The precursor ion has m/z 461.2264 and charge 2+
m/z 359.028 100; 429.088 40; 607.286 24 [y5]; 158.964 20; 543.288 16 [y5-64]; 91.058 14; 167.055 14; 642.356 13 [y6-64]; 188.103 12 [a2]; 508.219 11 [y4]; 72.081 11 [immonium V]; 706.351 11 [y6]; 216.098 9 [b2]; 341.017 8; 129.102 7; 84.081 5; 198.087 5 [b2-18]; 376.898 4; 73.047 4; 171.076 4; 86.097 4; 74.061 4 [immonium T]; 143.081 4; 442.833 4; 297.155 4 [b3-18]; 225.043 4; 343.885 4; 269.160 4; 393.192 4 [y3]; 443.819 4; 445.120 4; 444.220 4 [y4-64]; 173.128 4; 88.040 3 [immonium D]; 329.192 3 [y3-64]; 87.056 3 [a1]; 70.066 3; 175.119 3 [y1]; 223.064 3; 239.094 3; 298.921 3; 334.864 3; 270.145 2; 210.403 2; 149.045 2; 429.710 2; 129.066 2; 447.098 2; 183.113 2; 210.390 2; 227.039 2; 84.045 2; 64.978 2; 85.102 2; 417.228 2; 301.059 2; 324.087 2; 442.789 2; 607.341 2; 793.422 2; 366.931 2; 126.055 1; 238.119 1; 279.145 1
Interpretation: NTVVDM[Oxidation]AR, probability 99%
Elemental formula: C36H64N12O14S
Calculated mass: 920.4386 Da
Intensity explained: 31%
Protein: Uncharacterized protein (NVIE_023940, A0A060HNA3)
Measured neutral mass: 920.438 Da
Order not fixed by the main ion series: N1-T2, M6-A7

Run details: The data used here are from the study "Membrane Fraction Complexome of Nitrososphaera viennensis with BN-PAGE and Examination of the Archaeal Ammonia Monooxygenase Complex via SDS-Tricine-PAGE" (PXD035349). Origin (species): Nitrososphaera viennensis EN76. Conditions of this sample: strain: EN76; material: membrane fraction; medium: freshwater medium with ammonium chloride and pyruvate; setting: continuous bioreactor culture; extract: n-dodecyl-beta-D-maltoside solubilised membrane proteins, gel bands. Protease for the digest: trypsin. The data come from Q Exactive HF. Fragments with a clear isotope pattern were recalculated as singly charged ions.